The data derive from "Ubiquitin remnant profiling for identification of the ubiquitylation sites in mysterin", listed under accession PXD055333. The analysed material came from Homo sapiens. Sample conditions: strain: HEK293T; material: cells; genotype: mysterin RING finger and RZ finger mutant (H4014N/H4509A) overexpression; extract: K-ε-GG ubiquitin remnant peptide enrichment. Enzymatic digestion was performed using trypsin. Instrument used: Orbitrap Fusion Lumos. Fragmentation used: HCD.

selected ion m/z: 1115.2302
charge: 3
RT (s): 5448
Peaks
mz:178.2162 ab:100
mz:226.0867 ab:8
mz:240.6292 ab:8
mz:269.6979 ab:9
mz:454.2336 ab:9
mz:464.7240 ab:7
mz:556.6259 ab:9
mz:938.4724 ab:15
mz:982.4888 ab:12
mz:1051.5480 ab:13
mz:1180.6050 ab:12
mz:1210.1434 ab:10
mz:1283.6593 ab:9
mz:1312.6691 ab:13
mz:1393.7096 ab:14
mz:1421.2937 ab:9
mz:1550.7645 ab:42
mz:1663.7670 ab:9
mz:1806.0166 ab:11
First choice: VSANSVYGFTGAQVGK(gg)LPC(cam)LEISQSVTGFGR
Reliability: 0.60
Precursor neutral mass: 3342.669 Da
Labelled peaks:
938.4724,y9
1051.5480,y10
1180.6050,y11
1210.1434,y22²⁺
1283.6593,y23²⁺
1393.7096,y25²⁺
1550.7645,y14